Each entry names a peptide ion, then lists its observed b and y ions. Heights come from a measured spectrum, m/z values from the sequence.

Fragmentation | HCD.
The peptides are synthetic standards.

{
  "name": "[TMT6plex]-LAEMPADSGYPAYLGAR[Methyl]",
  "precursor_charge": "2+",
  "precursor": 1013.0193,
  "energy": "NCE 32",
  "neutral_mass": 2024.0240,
  "peak_mz": [1682.7843,1611.7472,1595.7614,1482.7046,1432.6980,1351.6641,1264.6082,1254.6113,1183.5742,1101.5448,1068.5472,1044.5233,981.5153,957.4913,924.4938,842.4644,771.4272,761.4304,674.3745,664.3777,543.3340,430.2773,414.2914,343.2543,317.1932,189.1346],
  "rel_int": [180,140,60,250,50,909,260,60,60,100,639,60,270,490,50,90,30,200,859,30,999,20,330,490,50,240],
  "assignment": ["y16","y15","b13","y14","b12","y13","b10","y12","y11","b9","y10","b8","y9","b7","y8","b6","b5","y7","b4","y6","b3","y4","b2","b1","y3","y1"]
}

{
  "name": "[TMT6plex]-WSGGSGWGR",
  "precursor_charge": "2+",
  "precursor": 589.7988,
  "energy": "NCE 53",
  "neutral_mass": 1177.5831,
  "peak_mz": [763.3482,761.3780,704.3565,619.2947,617.3245,562.2732,560.3030,503.2816,475.2412,418.2197,416.2495,232.1404,175.1190],
  "rel_int": [60,50,110,30,240,20,150,160,40,50,340,250,999],
  "assignment": ["y8","b6","b5","y6","b4","y5","b3","b2","y4","y3","b1","y2","y1"]
}

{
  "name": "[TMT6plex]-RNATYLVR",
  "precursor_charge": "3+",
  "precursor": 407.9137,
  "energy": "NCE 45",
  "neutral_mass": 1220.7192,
  "peak_mz": [836.4625,835.4623,722.4196,672.3990,651.3824,571.3514,550.3348,500.3142,418.2348,387.2714,336.7032,274.1874,250.6608,193.6393,175.1190],
  "rel_int": [20,20,20,40,40,20,120,10,30,130,70,100,40,110,999],
  "assignment": ["y7","b5","y6","b4","y5","b3","y4","b2","b5²⁺","y3","b4²⁺","y2","b2²⁺","b1²⁺","y1"]
}

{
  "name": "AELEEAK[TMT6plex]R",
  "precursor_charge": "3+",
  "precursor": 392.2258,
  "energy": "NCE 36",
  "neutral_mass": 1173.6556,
  "peak_mz": [861.4991,552.3165,487.7953,431.2532,366.7319,302.2106,266.6920,201.0870,175.1190],
  "rel_int": [20,230,999,400,320,180,20,210,539],
  "assignment": ["y5","y7²⁺","y6²⁺","y5²⁺","y4²⁺","y3²⁺","y2²⁺","b2","y1"]
}

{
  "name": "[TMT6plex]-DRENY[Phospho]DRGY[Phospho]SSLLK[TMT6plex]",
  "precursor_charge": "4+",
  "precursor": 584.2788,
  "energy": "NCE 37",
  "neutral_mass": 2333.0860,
  "peak_mz": [923.3740,852.8835,795.8620,779.7999,776.5079,689.4759,663.9727,653.6131,616.8337,615.9185,602.4438,578.2238,551.7238,549.2131,520.2024,510.2724,494.2104,489.3598,439.1925,420.1854,376.2757,372.6955,345.1971,315.6741,251.1528,245.1835],
  "rel_int": [50,50,30,30,40,90,80,40,160,50,150,130,150,80,140,20,30,939,50,150,999,40,90,50,80,50],
  "assignment": ["b12²⁺","y11²⁺","y10²⁺","b9²⁺","y5","y4","y13³⁺","b13³⁺","y8²⁺","b12³⁺","y3","b11³⁺","b6²⁺","b10³⁺","b9³⁺","y6²⁺","b5²⁺","y2","b8³⁺","b7³⁺","y1","b4²⁺","b1","b3²⁺","b2²⁺","y2²⁺"]
}

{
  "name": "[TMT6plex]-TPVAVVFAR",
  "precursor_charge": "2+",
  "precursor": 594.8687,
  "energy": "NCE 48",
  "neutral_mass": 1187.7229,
  "peak_mz": [858.5196,796.5130,761.4669,697.4446,662.3984,598.3762,591.3613,527.3391,492.2929,428.2707,393.2245,331.2179,246.1561,175.1190],
  "rel_int": [310,90,70,370,160,929,90,350,170,20,180,739,180,999],
  "assignment": ["y8","b6","y7","b5","y6","b4","y5","b3","y4","b2","y3","b1","y2","y1"]
}

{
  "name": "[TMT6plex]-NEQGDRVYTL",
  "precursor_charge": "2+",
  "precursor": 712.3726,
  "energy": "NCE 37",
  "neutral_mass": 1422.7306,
  "peak_mz": [1191.5956,1080.5320,1028.5322,951.4894,929.4638,823.4308,773.3627,766.4094,658.3358,651.3824,646.8253,601.3143,596.3014,514.7698,473.2557,465.2356,396.2129,344.2131,233.1496,132.1019],
  "rel_int": [20,180,10,270,10,130,749,30,150,899,350,400,360,160,609,999,60,500,460,70],
  "assignment": ["b8","y9","b7","y8","b6","y7","b5","y6","b4","y5","b9²⁺","b3","b8²⁺","b7²⁺","b2","b6²⁺","y3","b1","y2","y1"]
}

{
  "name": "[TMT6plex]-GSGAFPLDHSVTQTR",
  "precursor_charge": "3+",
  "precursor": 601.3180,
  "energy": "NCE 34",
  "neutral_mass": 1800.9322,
  "peak_mz": [1153.5961,1056.5432,974.5145,943.4592,828.4323,691.3734,649.3507,604.3413,599.8063,577.3016,556.2903,505.2729,502.2823,472.2332,431.2452,414.7198,404.2252,287.1917,276.1666,175.1190],
  "rel_int": [60,70,270,210,270,569,999,280,80,180,60,190,619,80,70,240,30,30,30,170],
  "assignment": ["y10","y9","b8","y8","y7","y6","b5","y5","b10²⁺","y10²⁺","b9²⁺","y4","b4","y8²⁺","b3","y7²⁺","y3","b1","y2","y1"]
}

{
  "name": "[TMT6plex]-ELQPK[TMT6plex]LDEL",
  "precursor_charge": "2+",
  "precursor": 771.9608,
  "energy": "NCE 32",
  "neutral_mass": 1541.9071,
  "peak_mz": [1184.7089,1071.6248,943.5662,846.5134,706.4135,641.8922,600.3555,584.3787,527.8367,472.2969,359.2128],
  "rel_int": [80,50,270,10,330,999,310,140,110,150,210],
  "assignment": ["y8","y7","y6","y5","b8²⁺","b7²⁺","b3","b6²⁺","b5²⁺","b2","b1"]
}

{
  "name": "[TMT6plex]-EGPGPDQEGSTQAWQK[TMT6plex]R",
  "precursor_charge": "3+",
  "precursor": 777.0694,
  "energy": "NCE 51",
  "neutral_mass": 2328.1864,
  "peak_mz": [1290.7115,1146.6581,1096.5109,1045.6105,917.5519,910.4468,846.5147,782.3882,660.4354,570.3085,532.3768,513.2870,423.7610,416.2343,359.2128,175.1190],
  "rel_int": [30,20,20,20,50,60,40,380,50,999,50,160,20,859,919,480],
  "assignment": ["y9","y7","b9","y6","y5","b7","y4","b6","y3","b4","y2","b3","y4²⁺","b2","b1","y1"]
}

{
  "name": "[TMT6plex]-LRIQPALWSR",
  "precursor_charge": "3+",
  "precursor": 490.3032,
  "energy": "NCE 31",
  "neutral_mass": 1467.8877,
  "peak_mz": [1021.6720,970.5469,908.5879,857.4628,740.4980,729.4042,647.8953,632.3515,612.4395,604.3793,563.8276,561.3143,511.3396,454.7976,448.2303,419.2790,370.7527,365.2057,343.2543,306.7234,281.1608,262.1510,250.1813,175.1190],
  "rel_int": [210,90,50,90,50,999,460,230,170,490,50,370,799,280,310,60,230,230,60,60,30,80,210,509],
  "assignment": ["b7","y8","b6","y7","b4","y6","b9²⁺","y5","b3","b8²⁺","y9²⁺","y4","b7²⁺","b6²⁺","y3","b5²⁺","b4²⁺","y6²⁺","b1","b3²⁺","y4²⁺","y2","b2²⁺","y1"]
}

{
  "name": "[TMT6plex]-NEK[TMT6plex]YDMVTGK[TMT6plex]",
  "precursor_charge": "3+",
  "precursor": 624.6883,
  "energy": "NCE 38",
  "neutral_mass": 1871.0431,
  "peak_mz": [1239.6444,1108.6039,1042.5441,879.4807,764.9259,764.4538,748.8946,720.3839,700.4046,669.8600,633.4133,620.3258,554.8056,534.3448,497.2921,473.2557,433.2972,415.7604,376.2757,344.2131],
  "rel_int": [10,30,30,40,30,200,10,30,50,100,90,190,999,270,40,70,150,60,70,60],
  "assignment": ["b6","b5","y7","y6","y9²⁺","y5","b9²⁺","b8²⁺","y8²⁺","b7²⁺","y4","b6²⁺","b5²⁺","y3","b4²⁺","b2","y2","b3²⁺","y1","b1"]
}

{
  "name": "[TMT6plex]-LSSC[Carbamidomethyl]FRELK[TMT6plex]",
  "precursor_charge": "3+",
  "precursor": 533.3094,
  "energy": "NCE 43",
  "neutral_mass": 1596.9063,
  "peak_mz": [1255.6666,1168.6346,824.4174,677.3490,628.3370,618.4024,611.8262,584.8209,555.2842,517.3184,490.7629,489.3598,461.2896,430.2863,376.2757,343.2543,245.1835],
  "rel_int": [80,30,150,539,80,430,30,50,40,569,90,470,80,589,999,709,20],
  "assignment": ["y8","y7","b5","b4","y8²⁺","y3","b8²⁺","y7²⁺","b7²⁺","b3","b6²⁺","y2","y5²⁺","b2","y1","b1","y2²⁺"]
}

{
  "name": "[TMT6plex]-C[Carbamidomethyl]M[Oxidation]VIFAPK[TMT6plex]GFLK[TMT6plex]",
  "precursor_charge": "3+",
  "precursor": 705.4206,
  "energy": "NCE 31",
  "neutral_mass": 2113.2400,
  "peak_mz": [1218.7975,1147.7604,967.4943,896.4572,869.9930,863.0305,813.4510,789.5128,749.3887,739.9786,711.4061,693.4497,683.4366,636.4282,636.3047,609.9023,574.3838,537.2363,489.3598,390.2009,376.2757],
  "rel_int": [44,166,233,133,100,100,67,133,133,200,155,178,355,44,122,300,999,67,78,155,178],
  "assignment": ["y7","y6","b6","b5","b11²⁺","y11²⁺","b10²⁺","y10²⁺","b4","y9²⁺","b8²⁺","y4","y8²⁺","y3","b3","y7²⁺","y6²⁺","b2","y2","b1","y1"]
}